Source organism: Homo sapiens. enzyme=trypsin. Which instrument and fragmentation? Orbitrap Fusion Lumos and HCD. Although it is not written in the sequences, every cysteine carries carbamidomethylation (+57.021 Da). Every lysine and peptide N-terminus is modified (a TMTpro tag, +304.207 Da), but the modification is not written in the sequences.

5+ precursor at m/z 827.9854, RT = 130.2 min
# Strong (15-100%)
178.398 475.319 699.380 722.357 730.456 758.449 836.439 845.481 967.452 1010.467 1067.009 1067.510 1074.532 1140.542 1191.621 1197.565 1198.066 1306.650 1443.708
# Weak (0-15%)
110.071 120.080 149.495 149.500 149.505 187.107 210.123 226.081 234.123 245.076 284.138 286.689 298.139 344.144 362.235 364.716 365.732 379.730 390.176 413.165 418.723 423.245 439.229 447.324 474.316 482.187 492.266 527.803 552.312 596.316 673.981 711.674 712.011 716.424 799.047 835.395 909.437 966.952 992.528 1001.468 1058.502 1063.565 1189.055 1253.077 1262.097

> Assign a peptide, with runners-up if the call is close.
  GLPWSCS(ph)VEDVQNFLSDCTIHDGAAGVHFIYTR, probability 0.99

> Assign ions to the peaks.
immonium H = 110.071, immonium F = 120.080, internal ED = 245.076, internal PW = 284.138, internal VED = 344.144, b1 = 362.235, internal QNF = 390.176, y6++ = 418.723, y3 = 439.229, a2 = 447.324, b2 = 475.319, y4 = 552.312, y11++ = 596.316, y18+++ = 673.981, y5 = 699.380, y19+++ = 711.674, y19+++ isotope = 712.011, y13++ = 722.357, a4 = 730.456, b4 = 758.449, y6 = 836.439, b5 = 845.481, y16++ = 909.437, y17++ = 966.952, y17++ isotope = 967.452, y8 = 992.528, y18-H2O++ = 1001.468, y18++ = 1010.467, y19-NH3++ = 1058.502, y9 = 1063.565, y19++ = 1067.009, y19++ isotope = 1067.510, b7-H3PO4 = 1074.532, y20++ = 1140.542, y21-NH3++ = 1189.055, y11 = 1191.621, y21++ = 1197.565, y21++ isotope = 1198.066, y22-NH3++ = 1253.077, y12 = 1306.650, y13 = 1443.708

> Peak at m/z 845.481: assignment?
For m/z 845.481, the assignment is b5: the first 5 residues (GLPWS), charge 1+.